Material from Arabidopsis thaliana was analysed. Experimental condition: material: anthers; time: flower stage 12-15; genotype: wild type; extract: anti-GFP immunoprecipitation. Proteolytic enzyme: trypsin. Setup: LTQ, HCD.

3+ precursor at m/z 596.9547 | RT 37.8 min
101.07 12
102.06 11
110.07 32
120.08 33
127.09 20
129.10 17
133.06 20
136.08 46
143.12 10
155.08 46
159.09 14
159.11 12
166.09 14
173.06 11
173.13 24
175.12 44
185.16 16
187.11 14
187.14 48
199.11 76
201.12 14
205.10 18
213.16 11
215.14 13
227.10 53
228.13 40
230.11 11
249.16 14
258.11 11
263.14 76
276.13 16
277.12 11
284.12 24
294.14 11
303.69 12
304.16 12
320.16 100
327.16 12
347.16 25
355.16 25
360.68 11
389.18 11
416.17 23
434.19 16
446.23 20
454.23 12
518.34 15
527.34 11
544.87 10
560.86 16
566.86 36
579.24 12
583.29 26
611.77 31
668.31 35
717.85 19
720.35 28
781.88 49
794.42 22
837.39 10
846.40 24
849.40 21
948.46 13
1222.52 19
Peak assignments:
mz,ion
175.12,y1 +R
347.16,y3 +GD
446.23,y4 +V
583.29,y5 +H
720.35,y6 +H
360.68,y6^2
849.40,y7 +E
948.46,y8 +V
1222.52,y10 +C[Carbamidomethyl]N
611.77,y10^2
668.31,y11^2 +I
717.85,y12^2 +V
781.88,y14^2 +GA
846.40,y15^2 +E
227.10,b2 +PE
284.12,b3 +G
355.16,b4 +A
454.23,b5 +V
837.39,y15-H2O^2
199.11,a2
327.16,a4
228.13,GAV internal
258.11,EGA internal
102.06,imm E
110.07,imm H
Match: PEGAVIC[Carbamidomethyl]NVEHHVGDR 0.99
Mods: carbamidomethylation on C7
Molecular formula: C74H117N25O25S
Theoretical neutral mass: 1787.8373 Da
Precursor error: +2.8 ppm
Intensity explained: 44%
Bonds covered: 13 of 15
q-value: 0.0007
Protein: Large ribosomal subunit protein uL2x (RPL8C, Q42064)
Position in protein: 108-123
Measured neutral mass: 1787.842 Da
Cleavage: one end was not made by the enzyme
Order taken from the database: C7-N8, G14-D15